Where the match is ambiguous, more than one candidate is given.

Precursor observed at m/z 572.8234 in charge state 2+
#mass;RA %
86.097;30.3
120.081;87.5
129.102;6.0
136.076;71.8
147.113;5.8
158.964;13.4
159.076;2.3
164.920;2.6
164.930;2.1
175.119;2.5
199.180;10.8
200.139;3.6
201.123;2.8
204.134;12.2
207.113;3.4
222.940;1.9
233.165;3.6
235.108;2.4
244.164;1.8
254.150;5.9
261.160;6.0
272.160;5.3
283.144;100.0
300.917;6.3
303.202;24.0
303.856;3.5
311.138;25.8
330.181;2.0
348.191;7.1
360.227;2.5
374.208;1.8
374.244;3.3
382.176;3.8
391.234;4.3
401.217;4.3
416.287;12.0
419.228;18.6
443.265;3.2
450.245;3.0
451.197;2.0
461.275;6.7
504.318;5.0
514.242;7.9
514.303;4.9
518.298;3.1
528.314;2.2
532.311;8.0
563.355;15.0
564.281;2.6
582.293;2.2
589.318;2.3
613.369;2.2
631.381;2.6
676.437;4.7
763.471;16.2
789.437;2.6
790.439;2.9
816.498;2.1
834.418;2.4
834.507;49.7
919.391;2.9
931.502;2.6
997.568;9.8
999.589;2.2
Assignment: FYASIFIVGK
Chance of being right: 99%
Elemental formula: C58H85N11O13
Monoisotopic mass: 1143.6328 Da
Backbone bonds with an ion: 9 of 9
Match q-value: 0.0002
Observed mass: 1143.632 Da
Stretches of unproven order: none
Peak labels: 86.10 imm. L/I; 120.08 imm. F; 129.10 y1-H2O; 136.08 imm. Y; 147.11 y1; 159.08 AS internal; 201.12 SI internal; 204.13 y2; 207.11 YA-CO internal; 233.17 IF-CO internal; 235.11 YA internal; 254.15 ASI-H2O internal; 261.16 IF internal; 272.16 ASI internal; 283.14 a2; 303.20 y3; 311.14 b2; 330.18 SIF-H2O internal; 348.19 SIF internal; 360.23 FIV internal; 374.24 IFI internal; 382.18 b3; 416.29 y4; 419.23 ASIF internal; 451.20 b4-H2O; 461.28 SIFI internal; 563.36 y5; 564.28 b5-H2O; 582.29 b5; 676.44 y6; 763.47 y7; 816.50 y8-H2O; 834.51 y8; 997.57 y9

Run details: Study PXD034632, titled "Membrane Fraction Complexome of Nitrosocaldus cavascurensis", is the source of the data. Origin (species): Candidatus Nitrosocaldus cavascurensis. The study investigates the subunit composition of the archaeal ammonia monooxygenase (AMO) complex using blue-native PAGE complexome profiling of membrane protein complexes. This dataset covers the thermophilic ammonia-oxidizing archaeon Nitrosocaldus cavascurensis, grown as a bioreactor batch culture; selected gel bands from one membrane preparation were analysed by mass spectrometry. The sample: material: cell membrane fraction; medium: freshwater medium with 1 mM ammonium chloride and 1 mM pyruvate; setting: bioreactor batch culture at 68 °C, pH 7.0; extract: n-dodecyl-beta-D-maltoside solubilized membrane proteins, blue-native PAGE gel bands. For digestion, trypsin was used. The spectra were recorded on Q Exactive HF. Where isotope peaks gave a fragment's charge, it was converted to its singly charged m/z.